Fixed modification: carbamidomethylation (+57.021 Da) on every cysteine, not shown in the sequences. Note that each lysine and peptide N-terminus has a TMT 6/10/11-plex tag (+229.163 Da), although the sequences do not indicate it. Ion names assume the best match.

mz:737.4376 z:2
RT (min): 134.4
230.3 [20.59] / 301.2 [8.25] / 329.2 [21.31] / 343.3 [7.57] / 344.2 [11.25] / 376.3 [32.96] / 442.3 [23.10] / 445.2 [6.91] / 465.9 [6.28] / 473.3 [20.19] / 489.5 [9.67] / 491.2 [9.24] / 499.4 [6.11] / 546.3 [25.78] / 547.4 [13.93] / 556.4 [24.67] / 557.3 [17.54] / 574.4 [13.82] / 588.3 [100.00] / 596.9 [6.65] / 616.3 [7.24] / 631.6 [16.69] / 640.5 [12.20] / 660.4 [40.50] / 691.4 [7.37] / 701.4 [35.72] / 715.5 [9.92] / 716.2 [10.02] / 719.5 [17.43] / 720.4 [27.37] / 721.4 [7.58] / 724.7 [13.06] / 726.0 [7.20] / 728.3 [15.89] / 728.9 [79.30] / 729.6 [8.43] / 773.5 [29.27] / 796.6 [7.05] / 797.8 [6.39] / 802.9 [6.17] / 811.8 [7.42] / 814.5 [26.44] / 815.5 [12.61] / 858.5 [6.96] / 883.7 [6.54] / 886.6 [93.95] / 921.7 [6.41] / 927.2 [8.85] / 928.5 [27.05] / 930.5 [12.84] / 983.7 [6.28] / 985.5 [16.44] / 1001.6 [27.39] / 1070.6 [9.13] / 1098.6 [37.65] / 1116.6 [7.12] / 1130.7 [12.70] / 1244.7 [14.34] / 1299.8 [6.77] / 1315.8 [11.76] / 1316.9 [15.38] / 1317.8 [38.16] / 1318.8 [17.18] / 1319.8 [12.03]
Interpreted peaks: y1+ +K 376.3 | y2+ +I 489.5 | y3+ +G 546.3 | y4+ +N 660.4 | y5+ +I 773.5 | y6+ +L 886.6 | y7+ +D 1001.6 | y8+ +E 1130.7 | b1+ +N 344.2 | b2+ +E 473.3 | b3+ +D 588.3 | b4+ +L 701.4 | b5+ +I 814.5 | b6+ +N 928.5 | b7+ +G 985.5 | b8+ +I 1098.6 | y7-H2O+ 983.7 | b5-H2O+ 796.6 | a2+ 445.2 | a8+ 1070.6 | parent-H2O++ 728.9 | b5+ 13C 815.5
Interpretation: NEDLINGIK
Confidence: high, 99%
Modifications: only the fixed ones | Elemental formula: C59[13C]8H114N14[15N]2O20 | Monoisotopic mass: 1472.8604 Da | Error: +0.1 ppm | Share of listed intensity explained: 56% | Backbone bonds with an ion: 8 of 8 | Residues whose order the peaks leave open: none

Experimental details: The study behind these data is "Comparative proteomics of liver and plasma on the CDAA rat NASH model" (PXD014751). The sample derives from Rattus norvegicus. Conditions of this sample: strain: Han Wistar (RjHan:WI); time: 12 weeks on diet; diet: CDAA and CSAA animals mixed in one TMT plex. Proteins were subjected to digestion with trypsin. The mass spectrometer used was Orbitrap Fusion Lumos, with CID as the fragmentation method. Low-resolution MS/MS; allow 0.5 m/z on fragment masses.